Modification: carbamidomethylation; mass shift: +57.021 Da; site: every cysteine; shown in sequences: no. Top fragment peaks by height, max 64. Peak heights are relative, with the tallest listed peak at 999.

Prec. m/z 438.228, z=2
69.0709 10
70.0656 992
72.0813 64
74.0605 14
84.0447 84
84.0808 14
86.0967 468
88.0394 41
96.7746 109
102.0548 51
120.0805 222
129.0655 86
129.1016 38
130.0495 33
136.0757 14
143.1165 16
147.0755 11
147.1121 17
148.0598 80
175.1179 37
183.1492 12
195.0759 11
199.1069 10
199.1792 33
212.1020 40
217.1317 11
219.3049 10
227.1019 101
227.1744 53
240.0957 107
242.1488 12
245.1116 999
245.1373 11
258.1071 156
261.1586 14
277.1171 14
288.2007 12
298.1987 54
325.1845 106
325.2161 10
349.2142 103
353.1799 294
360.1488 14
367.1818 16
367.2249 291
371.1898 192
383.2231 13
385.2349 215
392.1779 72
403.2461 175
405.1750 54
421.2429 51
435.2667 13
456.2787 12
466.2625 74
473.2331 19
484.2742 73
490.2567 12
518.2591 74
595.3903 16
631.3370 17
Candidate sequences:
* EQLIFPE, 0.45
* EQIIFPE, 0.45
Mass alone cannot separate the I and L versions.
Interpreted peaks for the leading candidate:
70.07  P immonium
84.04  E-H2O immonium
86.10  L/I immonium
102.05  a1
120.08  F immonium
130.05  y1-H2O
148.06  y1
199.18  internal LI-CO
227.10  y2-H2O
227.17  internal LI
240.10  b2-H2O
242.15  internal QL
245.11  y2
258.11  b2
261.16  internal IF
353.18  b3-H2O
371.19  b3
392.18  y3
456.28  a4
466.26  b4-H2O
484.27  b4
631.34  b5

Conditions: Sample conditions: organism: Synechococcus; treatment: cyanophage infection. The digest was prepared with trypsin. Instrument and fragmentation method: Q Exactive, HCD.